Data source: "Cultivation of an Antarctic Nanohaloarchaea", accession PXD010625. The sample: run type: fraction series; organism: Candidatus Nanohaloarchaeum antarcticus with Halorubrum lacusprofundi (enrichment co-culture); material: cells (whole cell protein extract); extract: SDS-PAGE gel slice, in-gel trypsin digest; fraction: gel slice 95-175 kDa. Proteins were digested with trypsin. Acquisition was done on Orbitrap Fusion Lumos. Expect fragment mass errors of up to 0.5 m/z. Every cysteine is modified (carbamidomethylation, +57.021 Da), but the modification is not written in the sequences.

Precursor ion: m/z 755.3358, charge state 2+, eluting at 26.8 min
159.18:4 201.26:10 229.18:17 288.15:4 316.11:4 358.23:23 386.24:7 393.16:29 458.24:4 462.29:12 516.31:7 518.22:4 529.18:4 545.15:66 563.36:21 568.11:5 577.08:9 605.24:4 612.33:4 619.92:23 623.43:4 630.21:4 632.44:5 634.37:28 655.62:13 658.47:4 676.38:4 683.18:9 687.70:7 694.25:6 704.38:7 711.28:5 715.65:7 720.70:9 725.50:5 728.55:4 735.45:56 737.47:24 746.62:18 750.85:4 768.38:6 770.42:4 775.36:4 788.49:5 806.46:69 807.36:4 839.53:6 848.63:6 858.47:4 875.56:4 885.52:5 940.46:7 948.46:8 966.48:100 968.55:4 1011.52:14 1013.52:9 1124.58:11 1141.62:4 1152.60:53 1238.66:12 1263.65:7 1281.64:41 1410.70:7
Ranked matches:
  VEEWCATATGTER: very high
Modifications: only the fixed ones; Chemical formula: C62H96N18O24S; Theoretical neutral mass: 1508.6566 Da; Bonds covered: 9 of 12; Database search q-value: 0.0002; Observed mass: 1508.657 Da; Order not fixed by the main ion series: G10-R13
Ions assigned:
159.18 4 imm. W
201.26 10 a2
229.18 17 b2
288.15 4 ?
316.11 4 ?
358.23 23 b3
386.24 7 ?
393.16 29 ?
458.24 4 ?
462.29 12 y4
516.31 7 a4
518.22 4 ?
529.18 4 ?
545.15 66 ?
563.36 21 y5
568.11 5 ?
577.08 9 y10++
605.24 4 ?
612.33 4 ?
619.92 23 ?
623.43 4 ?
630.21 4 ?
632.44 5 ?
634.37 28 y6
655.62 13 ?
658.47 4 ?
676.38 4 a5
683.18 9 ?
687.70 7 ?
694.25 6 ?
704.38 7 b5
711.28 5 ?
715.65 7 ?
720.70 9 ?
725.50 5 ?
728.55 4 ?
735.45 56 y7
737.47 24 ?
746.62 18 precursor-H2O++
750.85 4 ?
768.38 6 ?
770.42 4 ?
775.36 4 b6
788.49 5 y8-H2O
806.46 69 y8
807.36 4 y8 iso1
839.53 6 ?
848.63 6 ?
858.47 4 b7-H2O
875.56 4 ?
885.52 5 ?
940.46 7 ?
948.46 8 y9-H2O
966.48 100 y9
968.55 4 ?
1011.52 14 ?
1013.52 9 ?
1124.58 11 ?
1141.62 4 ?
1152.60 53 y10
1238.66 12 ?
1263.65 7 y11-H2O
1281.64 41 y11
1410.70 7 y12